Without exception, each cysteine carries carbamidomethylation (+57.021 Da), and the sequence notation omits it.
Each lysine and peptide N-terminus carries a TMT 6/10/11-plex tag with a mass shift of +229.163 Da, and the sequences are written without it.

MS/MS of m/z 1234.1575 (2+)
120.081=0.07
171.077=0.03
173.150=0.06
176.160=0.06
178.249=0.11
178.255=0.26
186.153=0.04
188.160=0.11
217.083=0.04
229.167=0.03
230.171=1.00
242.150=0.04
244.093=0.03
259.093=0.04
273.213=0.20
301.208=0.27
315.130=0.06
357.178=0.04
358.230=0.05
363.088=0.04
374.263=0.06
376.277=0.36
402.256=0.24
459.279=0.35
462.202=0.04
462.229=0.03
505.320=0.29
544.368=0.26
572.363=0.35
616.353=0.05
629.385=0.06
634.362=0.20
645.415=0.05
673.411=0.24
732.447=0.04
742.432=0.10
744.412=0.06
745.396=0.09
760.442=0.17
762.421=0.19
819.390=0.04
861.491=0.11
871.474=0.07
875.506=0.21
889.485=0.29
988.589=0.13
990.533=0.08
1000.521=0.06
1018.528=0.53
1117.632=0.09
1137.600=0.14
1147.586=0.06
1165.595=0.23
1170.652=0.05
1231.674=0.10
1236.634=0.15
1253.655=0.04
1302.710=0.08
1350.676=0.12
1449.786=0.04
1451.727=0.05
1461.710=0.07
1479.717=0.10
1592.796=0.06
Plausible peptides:
1. ATGLTSEEFANELLQEEK (confidence 0.99)
Modifications: only the fixed ones | Monoisotopic mass: 2466.2895 Da | Mass error: +4.4 ppm | Explained intensity: 88% | Bond coverage: 17 of 17
Marked peaks:
120.081=0.07 "immonium F"
171.077=0.03 "unassigned"
173.150=0.06 "unassigned"
176.160=0.06 "unassigned"
178.249=0.11 "unassigned"
178.255=0.26 "unassigned"
186.153=0.04 "unassigned"
188.160=0.11 "unassigned"
217.083=0.04 "int(SE)"
229.167=0.03 "unassigned"
230.171=1.00 "tag ion"
242.150=0.04 "int(LQ)"
244.093=0.03 "int(NE)"
259.093=0.04 "int(EE)"
273.213=0.20 "a1"
301.208=0.27 "b1"
315.130=0.06 "int(ANE)"
357.178=0.04 "int(NEL)"
358.230=0.05 "unassigned"
363.088=0.04 "unassigned"
374.263=0.06 "a2"
376.277=0.36 "y1"
402.256=0.24 "b2"
459.279=0.35 "b3"
462.202=0.04 "int(EFAN)"
462.229=0.03 "unassigned"
505.320=0.29 "y2"
544.368=0.26 "a4"
572.363=0.35 "b4"
616.353=0.05 "y3-H2O"
629.385=0.06 "unassigned"
634.362=0.20 "y3"
645.415=0.05 "a5"
673.411=0.24 "b5"
732.447=0.04 "a6"
742.432=0.10 "b6-H2O"
744.412=0.06 "y4-H2O"
745.396=0.09 "y4-NH3"
760.442=0.17 "b6"
762.421=0.19 "y4"
819.390=0.04 "unassigned"
861.491=0.11 "a7"
871.474=0.07 "b7-H2O"
875.506=0.21 "y5"
889.485=0.29 "b7"
988.589=0.13 "y6"
990.533=0.08 "a8"
1000.521=0.06 "b8-H2O"
1018.528=0.53 "b8"
1117.632=0.09 "y7"
1137.600=0.14 "a9"
1147.586=0.06 "b9-H2O"
1165.595=0.23 "b9"
1170.652=0.05 "unassigned"
1231.674=0.10 "y8"
1236.634=0.15 "b10"
1253.655=0.04 "unassigned"
1302.710=0.08 "y9"
1350.676=0.12 "b11"
1449.786=0.04 "y10"
1451.727=0.05 "a12"
1461.710=0.07 "b12-H2O"
1479.717=0.10 "b12"
1592.796=0.06 "b13"

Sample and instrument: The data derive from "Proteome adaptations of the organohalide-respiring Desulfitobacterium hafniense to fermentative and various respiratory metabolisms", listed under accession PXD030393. Source organism: Desulfitobacterium hafniense DCB-2. Sample conditions: strain: DCB-2; material: cells; extract: OFF-Gel peptide fraction; fraction: 01. Protease: trypsin. Tandem mass spectra were obtained on Orbitrap Fusion Lumos by means of HCD fragmentation.